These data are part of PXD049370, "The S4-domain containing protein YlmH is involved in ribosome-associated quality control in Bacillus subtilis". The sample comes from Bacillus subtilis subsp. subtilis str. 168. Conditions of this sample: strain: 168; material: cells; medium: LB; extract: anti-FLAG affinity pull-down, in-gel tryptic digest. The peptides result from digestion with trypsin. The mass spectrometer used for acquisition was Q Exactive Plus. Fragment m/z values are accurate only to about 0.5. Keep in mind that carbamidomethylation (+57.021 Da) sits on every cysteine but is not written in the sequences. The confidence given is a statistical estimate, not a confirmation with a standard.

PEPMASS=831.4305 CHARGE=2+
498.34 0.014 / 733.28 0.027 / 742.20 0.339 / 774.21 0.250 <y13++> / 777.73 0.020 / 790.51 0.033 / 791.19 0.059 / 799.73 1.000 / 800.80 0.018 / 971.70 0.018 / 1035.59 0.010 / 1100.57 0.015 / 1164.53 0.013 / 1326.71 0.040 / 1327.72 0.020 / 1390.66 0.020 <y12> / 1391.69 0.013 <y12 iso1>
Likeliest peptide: DRPEETVISTVM(ox)LR, probability 0.90
Chemical formula: C69H120N20O25S; Calculated mass: 1660.8454 Da; Share of listed intensity explained: 15%; Bonds covered: 2 of 13; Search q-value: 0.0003; From protein: Ribonuclease R (rnr, O32231); Protein positions: 518-531; Observed mass: 1660.846 Da